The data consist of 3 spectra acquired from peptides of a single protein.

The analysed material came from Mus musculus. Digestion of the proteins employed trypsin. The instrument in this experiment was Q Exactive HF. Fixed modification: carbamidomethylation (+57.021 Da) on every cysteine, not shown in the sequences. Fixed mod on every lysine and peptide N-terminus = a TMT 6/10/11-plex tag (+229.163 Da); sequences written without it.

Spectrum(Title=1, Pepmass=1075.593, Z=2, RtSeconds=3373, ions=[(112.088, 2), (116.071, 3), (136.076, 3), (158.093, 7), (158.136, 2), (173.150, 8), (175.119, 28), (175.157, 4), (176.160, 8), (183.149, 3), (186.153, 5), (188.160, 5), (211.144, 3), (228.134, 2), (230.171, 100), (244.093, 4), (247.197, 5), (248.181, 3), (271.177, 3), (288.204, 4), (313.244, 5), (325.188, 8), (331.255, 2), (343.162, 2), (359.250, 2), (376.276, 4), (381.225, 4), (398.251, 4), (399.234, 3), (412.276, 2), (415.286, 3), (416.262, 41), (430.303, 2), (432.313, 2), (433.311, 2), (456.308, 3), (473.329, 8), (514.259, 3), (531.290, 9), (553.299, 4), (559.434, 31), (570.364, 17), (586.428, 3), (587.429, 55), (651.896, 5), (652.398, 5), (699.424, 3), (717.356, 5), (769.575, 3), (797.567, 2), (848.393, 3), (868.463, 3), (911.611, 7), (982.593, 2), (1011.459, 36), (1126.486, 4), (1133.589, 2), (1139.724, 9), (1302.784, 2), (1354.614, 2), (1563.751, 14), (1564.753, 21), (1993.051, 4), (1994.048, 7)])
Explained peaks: 112.088 = Imm-R-NH3; 136.076 = Imm-Y; 158.093 = y1-NH3; 175.119 = y1; 183.149 = int(PL-CO); 211.144 = int(PL); 228.134 = int(LN); 230.171 = tag ion; 244.093 = int(DQ); 271.177 = y2-NH3; 288.204 = y2; 325.188 = int(PLN); 343.162 = int(NID); 398.251 = y3-H2O; 399.234 = y3-NH3; 416.262 = y3; 514.259 = y4-NH3; 531.290 = y4; 553.299 = int(PLNID); 559.434 = a1; 587.429 = b1; 651.896 = b7²⁺; 652.398 = b7²⁺ isotope; 717.356 = y6; 769.575 = a3; 797.567 = b3; 848.393 = y7; 911.611 = b4; 1011.459 = y8; 1126.486 = y9; 1139.724 = b6; 1302.784 = b7; 1563.751 = y13; 1564.753 = y13 isotope
Top hit: KPLNIDYMGEDQLR
Reliability: 99%

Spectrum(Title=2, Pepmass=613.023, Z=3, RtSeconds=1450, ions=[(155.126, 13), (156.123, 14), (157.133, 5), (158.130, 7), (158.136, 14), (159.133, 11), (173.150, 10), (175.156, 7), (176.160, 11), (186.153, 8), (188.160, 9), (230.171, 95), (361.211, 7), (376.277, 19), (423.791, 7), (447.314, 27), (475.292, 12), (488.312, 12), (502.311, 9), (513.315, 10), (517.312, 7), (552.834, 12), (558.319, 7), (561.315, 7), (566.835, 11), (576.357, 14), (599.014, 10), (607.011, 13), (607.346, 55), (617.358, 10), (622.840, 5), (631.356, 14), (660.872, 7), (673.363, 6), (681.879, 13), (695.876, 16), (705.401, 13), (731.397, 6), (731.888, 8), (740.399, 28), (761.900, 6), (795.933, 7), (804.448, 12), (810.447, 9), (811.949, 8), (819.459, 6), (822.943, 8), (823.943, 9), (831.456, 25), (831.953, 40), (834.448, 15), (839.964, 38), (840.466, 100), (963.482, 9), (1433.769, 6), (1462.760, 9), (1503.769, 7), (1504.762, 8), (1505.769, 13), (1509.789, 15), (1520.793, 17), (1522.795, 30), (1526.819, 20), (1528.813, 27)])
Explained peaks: 230.171 = tag ion; 361.211 = b1; 376.277 = y1; 447.314 = y2; 502.311 = b4²⁺; 517.312 = b2; 558.319 = b5-NH3²⁺; 566.835 = b5²⁺; 576.357 = y3; 607.011 = prec-H2O³⁺; 607.346 = prec-NH3³⁺; 622.840 = b6-NH3²⁺; 631.356 = b6²⁺; 660.872 = y7²⁺; 695.876 = b7²⁺; 705.401 = y4; 731.397 = b8²⁺; 834.448 = y5; 963.482 = y6
Top hit: MRKEEEEAK
Reliability: 99%

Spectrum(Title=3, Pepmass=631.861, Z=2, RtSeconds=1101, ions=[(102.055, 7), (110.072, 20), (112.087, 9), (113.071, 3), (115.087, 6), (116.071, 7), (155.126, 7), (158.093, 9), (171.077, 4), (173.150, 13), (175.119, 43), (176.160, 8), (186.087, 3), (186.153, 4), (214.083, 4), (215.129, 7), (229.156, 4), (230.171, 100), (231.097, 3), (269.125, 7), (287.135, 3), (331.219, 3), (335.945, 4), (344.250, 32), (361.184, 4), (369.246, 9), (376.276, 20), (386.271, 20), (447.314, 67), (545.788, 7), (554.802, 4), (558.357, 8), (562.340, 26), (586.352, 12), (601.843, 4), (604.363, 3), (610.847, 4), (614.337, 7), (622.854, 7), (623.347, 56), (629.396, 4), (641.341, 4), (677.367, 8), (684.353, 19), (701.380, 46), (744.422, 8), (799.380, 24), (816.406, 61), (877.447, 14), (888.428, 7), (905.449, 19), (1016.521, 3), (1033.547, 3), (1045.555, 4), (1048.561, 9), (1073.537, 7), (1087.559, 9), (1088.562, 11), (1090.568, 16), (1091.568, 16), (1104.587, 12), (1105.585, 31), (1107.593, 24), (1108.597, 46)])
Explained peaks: 102.055 = Imm-E; 112.087 = Imm-R-NH3; 230.171 = tag ion; 376.276 = y1; 386.271 = b1; 447.314 = y2; 558.357 = a3; 562.340 = y3; 586.352 = b3; 622.854 = prec-H2O²⁺; 623.347 = prec-NH3²⁺; 677.367 = y4; 684.353 = b4-NH3; 701.380 = b4; 799.380 = b5-NH3; 816.406 = b5; 877.447 = y6
Top hit: RAEDDAK
Reliability: 99%

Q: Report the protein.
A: Troponin T, slow skeletal muscle (Tnnt1, O88346).

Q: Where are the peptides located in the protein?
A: MRKEEEEAK (133-141), RAEDDAK (143-149), KPLNIDYMGEDQLR (191-204).

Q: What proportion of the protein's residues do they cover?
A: 30 out of 262 residues (11%).